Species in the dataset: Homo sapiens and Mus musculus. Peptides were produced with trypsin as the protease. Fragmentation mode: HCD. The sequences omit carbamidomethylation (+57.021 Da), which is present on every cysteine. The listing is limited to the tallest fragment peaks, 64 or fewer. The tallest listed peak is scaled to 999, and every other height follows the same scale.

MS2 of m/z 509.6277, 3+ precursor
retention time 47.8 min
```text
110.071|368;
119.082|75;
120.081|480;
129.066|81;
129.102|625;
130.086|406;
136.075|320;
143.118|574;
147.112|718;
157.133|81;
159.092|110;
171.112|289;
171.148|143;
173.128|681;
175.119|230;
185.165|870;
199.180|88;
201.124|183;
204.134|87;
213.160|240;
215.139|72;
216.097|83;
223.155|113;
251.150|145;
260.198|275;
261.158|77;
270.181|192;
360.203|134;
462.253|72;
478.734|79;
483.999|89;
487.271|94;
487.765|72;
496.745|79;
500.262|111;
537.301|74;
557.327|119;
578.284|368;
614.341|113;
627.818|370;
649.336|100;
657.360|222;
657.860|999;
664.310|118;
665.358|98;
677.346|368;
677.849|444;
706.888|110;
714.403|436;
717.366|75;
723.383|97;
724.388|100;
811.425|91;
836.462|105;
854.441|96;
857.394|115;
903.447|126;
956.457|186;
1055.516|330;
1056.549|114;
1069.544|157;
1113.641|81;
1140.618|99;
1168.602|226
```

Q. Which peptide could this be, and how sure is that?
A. VLSNPSRWEVVLK
Probability: 0.99

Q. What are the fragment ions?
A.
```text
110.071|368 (n/a);
119.082|75 (n/a);
120.081|480 (n/a);
129.066|81 (n/a);
129.102|625 (y1-H2O);
130.086|406 (y1-NH3);
136.075|320 (n/a);
143.118|574 (n/a);
147.112|718 (y1);
157.133|81 (n/a);
159.092|110 (imm W);
171.112|289 (n/a);
171.148|143 (n/a);
173.128|681 (n/a);
175.119|230 (n/a);
185.165|870 (a2);
199.180|88 (n/a);
201.124|183 (n/a);
204.134|87 (n/a);
213.160|240 (b2);
215.139|72 (n/a);
216.097|83 (n/a);
223.155|113 (n/a);
251.150|145 (n/a);
260.198|275 (y2);
261.158|77 (n/a);
270.181|192 (n/a);
360.203|134 (n/a);
462.253|72 (n/a);
478.734|79 (n/a);
483.999|89 (n/a);
487.271|94 (n/a);
487.765|72 (n/a);
496.745|79 (n/a);
500.262|111 (n/a);
537.301|74 (n/a);
557.327|119 (y9++);
578.284|368 (n/a);
614.341|113 (y10++);
627.818|370 (n/a);
649.336|100 (n/a);
657.360|222 (n/a);
657.860|999 (y11++);
664.310|118 (n/a);
665.358|98 (n/a);
677.346|368 (n/a);
677.849|444 (n/a);
706.888|110 (n/a);
714.403|436 (y12++);
717.366|75 (n/a);
723.383|97 (n/a);
724.388|100 (n/a);
811.425|91 (n/a);
836.462|105 (n/a);
854.441|96 (n/a);
857.394|115 (n/a);
903.447|126 (n/a);
956.457|186 (n/a);
1055.516|330 (n/a);
1056.549|114 (n/a);
1069.544|157 (b9);
1113.641|81 (y9);
1140.618|99 (a10);
1168.602|226 (b10)
```

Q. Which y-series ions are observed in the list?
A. y1, y2, y9, y10, y11 and y12.